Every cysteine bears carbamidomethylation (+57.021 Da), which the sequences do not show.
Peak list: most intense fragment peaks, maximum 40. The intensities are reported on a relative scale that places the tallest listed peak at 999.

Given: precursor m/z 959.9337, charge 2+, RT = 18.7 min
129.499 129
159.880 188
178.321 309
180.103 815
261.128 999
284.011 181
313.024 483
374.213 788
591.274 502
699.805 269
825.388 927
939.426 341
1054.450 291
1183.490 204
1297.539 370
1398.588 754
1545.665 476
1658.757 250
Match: IM(+15.99)LFTNEDNPHGNDSAK - confident, 99%
Molecular formula: C80H123N23O30S
Monoisotopic mass: 1917.8527 Da
Precursor mass error: +0.1 ppm
Matched intensity: 75%
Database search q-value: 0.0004
Protein match: X-ray repair cross-complementing protein 6 (XRCC6, P12956)
Protein positions: 166-182
Organism: Homo sapiens
Observed mass: 1917.853 Da
Order taken from the database: I1-M2, P10-H11, G12-K17
Identified fragments: 591.274 y6; 825.388 y8; 939.426 y9; 1054.450 y10; 1183.490 y11; 1297.539 y12; 1398.588 y13; 699.805 y13 2+; 1545.665 y14; 1658.757 y15; 261.128 b2; 374.213 b3

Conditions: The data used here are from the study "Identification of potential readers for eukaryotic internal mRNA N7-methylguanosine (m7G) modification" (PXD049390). The sample was taken from Homo sapiens. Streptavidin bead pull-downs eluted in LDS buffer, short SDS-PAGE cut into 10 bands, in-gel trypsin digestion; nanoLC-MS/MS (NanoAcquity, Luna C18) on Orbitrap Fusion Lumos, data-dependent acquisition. Experimental condition: strain: HepG2; material: cell lysate; extract: biotinylated RNA probe streptavidin pull-down; fraction: gel band 04. Digest: trypsin. Spectra were acquired on Orbitrap Fusion Lumos.